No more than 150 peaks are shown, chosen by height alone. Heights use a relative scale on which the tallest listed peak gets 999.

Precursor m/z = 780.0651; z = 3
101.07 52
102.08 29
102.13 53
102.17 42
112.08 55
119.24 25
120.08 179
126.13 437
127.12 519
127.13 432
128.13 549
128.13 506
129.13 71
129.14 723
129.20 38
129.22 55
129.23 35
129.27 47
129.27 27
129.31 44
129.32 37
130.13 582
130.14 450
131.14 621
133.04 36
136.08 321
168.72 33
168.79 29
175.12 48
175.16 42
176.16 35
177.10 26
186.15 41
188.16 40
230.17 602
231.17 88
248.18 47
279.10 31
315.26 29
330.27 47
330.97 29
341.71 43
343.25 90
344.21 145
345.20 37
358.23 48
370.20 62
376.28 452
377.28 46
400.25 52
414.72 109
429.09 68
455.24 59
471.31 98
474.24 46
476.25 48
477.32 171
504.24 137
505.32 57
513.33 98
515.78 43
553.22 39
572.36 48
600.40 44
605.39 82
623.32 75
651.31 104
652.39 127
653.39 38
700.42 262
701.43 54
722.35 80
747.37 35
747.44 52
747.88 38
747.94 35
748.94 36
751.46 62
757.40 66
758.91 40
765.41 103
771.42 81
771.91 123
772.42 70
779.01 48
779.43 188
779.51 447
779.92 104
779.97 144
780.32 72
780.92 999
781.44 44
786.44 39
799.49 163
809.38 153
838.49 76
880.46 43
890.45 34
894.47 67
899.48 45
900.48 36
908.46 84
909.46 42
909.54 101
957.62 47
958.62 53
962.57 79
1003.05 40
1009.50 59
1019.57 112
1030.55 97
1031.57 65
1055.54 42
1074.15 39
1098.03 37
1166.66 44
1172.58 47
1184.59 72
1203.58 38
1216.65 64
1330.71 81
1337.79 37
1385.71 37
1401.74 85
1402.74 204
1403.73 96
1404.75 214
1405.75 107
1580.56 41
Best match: (+229.16)-QITQVYGFYDEC(+57.02)QTK(+229.16) [very high, 99%]
PTMs: a TMT 6/10/11-plex tag on the N-terminus, carbamidomethylation on C12 and a TMT 6/10/11-plex tag on K15; Molecular formula: C99[13C]8H162N22[15N]2O32S; Error: +0.8 ppm; Matched intensity: 50%; Protein: Serine/threonine-protein phosphatase 6 catalytic subunit (Ppp6c, Q64620); Protein positions: 118-132; Taxon: Rattus norvegicus; Measured neutral mass: 2337.173 Da
Peak assignments: 376.28 is y1 +K(+229.16); 477.32 is y2 +T; 605.39 is y3 +Q; 765.41 is y4 +C(+57.02); 358.23 is b1 +(+229.16)-Q; 471.31 is b2 +I; 572.36 is b3 +T; 700.42 is b4 +Q; 799.49 is b5 +V; 1019.57 is b7 +YG; 101.07 is imm. Q; 120.08 is imm. F; 133.04 is imm. C(cam); 136.08 is imm. Y; 230.17 is intact tag; 126.13 is reporter; 127.12 is reporter; 127.13 is reporter; 128.13 is reporter; 128.13 is reporter; 129.13 is reporter; 129.14 is reporter; 130.13 is reporter; 130.14 is reporter; 131.14 is reporter; 231.17 is intact tag M+1; 377.28 is y1 M+1; 701.43 is b4 M+1

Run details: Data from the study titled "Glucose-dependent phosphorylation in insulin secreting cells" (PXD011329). Species: Rattus norvegicus. Recorded for this sample: strain: INS-1E; material: cell lysate; medium: Krebs-Ringer bicarbonate HEPES buffer; multiplexed conditions: high glucose 16.7 mM and low glucose 2.5 mM at 5, 30 and 60 min. Proteolytic enzyme: trypsin. MS used: LTQ Orbitrap Elite.